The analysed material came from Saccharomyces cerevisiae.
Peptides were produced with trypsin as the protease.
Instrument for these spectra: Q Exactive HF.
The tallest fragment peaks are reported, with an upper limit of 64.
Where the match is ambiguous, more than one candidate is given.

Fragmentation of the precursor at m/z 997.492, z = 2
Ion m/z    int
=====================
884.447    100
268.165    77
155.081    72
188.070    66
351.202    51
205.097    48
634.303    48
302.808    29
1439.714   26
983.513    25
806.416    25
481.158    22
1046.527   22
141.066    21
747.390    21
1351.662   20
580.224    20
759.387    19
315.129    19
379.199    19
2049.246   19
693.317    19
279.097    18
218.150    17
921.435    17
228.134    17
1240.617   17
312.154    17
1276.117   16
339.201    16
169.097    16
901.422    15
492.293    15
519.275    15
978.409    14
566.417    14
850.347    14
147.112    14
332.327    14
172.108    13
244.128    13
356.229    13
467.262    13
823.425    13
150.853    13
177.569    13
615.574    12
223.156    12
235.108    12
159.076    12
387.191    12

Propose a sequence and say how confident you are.
GTEPGLAQDAAVHIDETAAK, probability 0.99

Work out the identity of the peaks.
b2-H2O (141.07), y1 (147.11), b2 (159.08), y2 (218.15), int. TAA (244.13), int. PGL (268.17), int. AQD (315.13), int. PGLA (339.20), int. PGLAQ (467.26), y5 (519.28), y6 (634.30), y7 (747.39), y8 (884.45), y9 (983.51), y12 (1240.62), y14 (1439.71)